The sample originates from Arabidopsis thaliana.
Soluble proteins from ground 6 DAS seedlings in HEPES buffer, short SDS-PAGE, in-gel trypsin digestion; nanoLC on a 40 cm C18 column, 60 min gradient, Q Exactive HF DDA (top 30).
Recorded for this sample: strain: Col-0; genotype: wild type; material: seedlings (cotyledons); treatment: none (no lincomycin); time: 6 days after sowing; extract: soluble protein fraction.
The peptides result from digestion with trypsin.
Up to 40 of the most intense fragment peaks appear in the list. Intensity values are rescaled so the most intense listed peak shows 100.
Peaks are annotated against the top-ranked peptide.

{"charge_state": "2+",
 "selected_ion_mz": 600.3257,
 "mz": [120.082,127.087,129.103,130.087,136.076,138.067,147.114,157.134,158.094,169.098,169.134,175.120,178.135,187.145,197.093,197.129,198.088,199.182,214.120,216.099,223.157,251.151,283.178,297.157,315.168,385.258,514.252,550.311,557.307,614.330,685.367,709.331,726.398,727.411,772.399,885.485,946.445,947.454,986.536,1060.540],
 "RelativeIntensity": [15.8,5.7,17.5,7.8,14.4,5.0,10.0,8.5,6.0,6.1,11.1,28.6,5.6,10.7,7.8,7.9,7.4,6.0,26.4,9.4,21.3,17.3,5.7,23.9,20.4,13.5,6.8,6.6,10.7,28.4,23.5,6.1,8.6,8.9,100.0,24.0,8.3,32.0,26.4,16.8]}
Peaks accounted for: y1+ +R 175.120 | y5+ 557.307 | y6+ +G 614.330 | y7+ +A 685.367 | y8+ +S 772.399 | y9+ +I 885.485 | y10+ +T 986.536 | b2+ +VN 214.120 | b3+ +T 315.168 | y1-NH3+ 158.094 | b2-NH3+ 197.093 | b3-H2O+ 297.157 | int(NT-H2O) 198.088 | int(NT) 216.099
Putative peptide: VNTISAGPLGS(fo)R
Assignment confidence: probable
Theoretical neutral mass: 1198.6306 Da | Neutral mass: 1198.637 Da | Order not shown by the fragments: V1-N2, P8-S11